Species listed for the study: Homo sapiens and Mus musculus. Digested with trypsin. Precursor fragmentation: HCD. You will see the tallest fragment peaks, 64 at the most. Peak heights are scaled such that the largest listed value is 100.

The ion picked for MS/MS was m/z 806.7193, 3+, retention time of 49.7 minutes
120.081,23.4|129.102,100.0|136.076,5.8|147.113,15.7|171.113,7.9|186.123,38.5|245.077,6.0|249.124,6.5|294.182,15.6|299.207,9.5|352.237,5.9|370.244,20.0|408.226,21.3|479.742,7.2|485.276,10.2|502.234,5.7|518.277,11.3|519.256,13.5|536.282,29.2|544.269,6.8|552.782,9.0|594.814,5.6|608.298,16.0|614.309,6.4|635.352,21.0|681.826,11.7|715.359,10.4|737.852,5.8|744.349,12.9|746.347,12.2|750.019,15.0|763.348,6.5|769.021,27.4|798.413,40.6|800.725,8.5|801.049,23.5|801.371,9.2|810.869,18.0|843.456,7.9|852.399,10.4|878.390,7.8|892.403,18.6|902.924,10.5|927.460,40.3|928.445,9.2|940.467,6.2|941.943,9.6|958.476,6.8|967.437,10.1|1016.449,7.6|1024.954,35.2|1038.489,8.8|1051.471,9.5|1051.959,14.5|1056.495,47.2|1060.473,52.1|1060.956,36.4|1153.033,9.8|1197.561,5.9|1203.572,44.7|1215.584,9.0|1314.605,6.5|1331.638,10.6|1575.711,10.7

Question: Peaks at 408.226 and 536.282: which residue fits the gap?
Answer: For a gap of 128.056, the match is glutamine (Q), with residue mass 128.059.

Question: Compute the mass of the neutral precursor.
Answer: 2417.136 Da, where the mass equals 3 times (m/z − 1.00728).

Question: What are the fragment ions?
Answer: y1 147.113; y2 294.182; y3 408.226; y4 536.282; y5 635.352; y6 798.413; y7 927.460; y8 1056.495; y9 1203.572; y10 1331.638; y12 1575.711; y13++ 852.399; y14++ 902.924; y15++ 967.437; y16++ 1024.954; y17++ 1060.473; y18+++ 750.019; y19++ 1153.033; y19+++ 769.021; b2 171.113; b3 299.207; b4 370.244; b5 485.276; b6 614.309; b7 715.359; b8 843.456; b9 958.476; b9++ 479.742; b10++ 544.269; b11 1215.584; b11++ 608.298; b12++ 681.826; b13++ 746.347; b14++ 810.869; b15++ 892.403; b16++ 941.943; y1-H2O 129.102; y4-NH3 519.256; y8-H2O 1038.489; y10-NH3 1314.605; y16-NH3++ 1016.449; y17-H2O++ 1051.471; y17-NH3++ 1051.959; b4-H2O 352.237; b9-H2O 940.467; b11-H2O 1197.561; b13-NH3++ 737.852; p-H2O+++ 800.725; p-NH3+++ 801.049; internal-GK 186.123; internal-DE 245.077; immonium F 120.081; immonium Y 136.076

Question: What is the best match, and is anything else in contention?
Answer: LGKADETKDEQFEEYVQNFK (confidence 99%)